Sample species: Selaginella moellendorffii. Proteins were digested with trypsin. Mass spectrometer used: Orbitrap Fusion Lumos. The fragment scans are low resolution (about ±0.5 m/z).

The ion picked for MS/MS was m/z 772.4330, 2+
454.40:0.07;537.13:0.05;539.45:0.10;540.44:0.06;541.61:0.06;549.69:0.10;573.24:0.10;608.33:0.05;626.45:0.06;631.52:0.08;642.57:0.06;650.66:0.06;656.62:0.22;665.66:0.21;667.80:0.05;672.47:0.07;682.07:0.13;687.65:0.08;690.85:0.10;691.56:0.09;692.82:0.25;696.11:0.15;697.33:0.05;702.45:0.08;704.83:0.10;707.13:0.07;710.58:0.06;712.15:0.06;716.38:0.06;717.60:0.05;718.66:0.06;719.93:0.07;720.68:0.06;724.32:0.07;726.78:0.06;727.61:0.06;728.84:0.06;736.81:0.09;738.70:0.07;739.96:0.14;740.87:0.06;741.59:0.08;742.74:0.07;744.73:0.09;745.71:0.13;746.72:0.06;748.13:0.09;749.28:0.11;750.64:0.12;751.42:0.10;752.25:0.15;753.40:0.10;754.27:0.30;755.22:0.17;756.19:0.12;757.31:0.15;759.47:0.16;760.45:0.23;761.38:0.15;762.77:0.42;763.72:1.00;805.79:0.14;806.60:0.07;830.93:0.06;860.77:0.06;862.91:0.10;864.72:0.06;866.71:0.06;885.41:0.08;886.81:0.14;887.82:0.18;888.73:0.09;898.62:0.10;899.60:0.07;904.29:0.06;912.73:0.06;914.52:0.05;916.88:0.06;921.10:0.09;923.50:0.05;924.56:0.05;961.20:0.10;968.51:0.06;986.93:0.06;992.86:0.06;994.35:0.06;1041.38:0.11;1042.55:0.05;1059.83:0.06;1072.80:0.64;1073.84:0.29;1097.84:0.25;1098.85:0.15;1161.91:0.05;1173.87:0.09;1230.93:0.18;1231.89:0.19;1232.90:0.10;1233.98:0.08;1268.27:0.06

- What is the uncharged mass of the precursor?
  Taking the proton mass 1.00728 off the m/z and then multiplying by 2 gives 1542.851 Da.

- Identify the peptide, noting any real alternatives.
  LTVGTPDTSVALELK (firm, 99%)

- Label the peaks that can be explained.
  763.72,precursor-18^2
1072.80,y10
1073.84,y10 M+1
665.66,y13^2
1230.93,y12
759.47,y7
1173.87,y11
741.59,y7-18
672.47,y6
454.40,b5-18
860.77,y8
541.61,a6

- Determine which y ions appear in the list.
  y6, y7, y8, y10, y11, y12 and y13.

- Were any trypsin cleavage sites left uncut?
  No.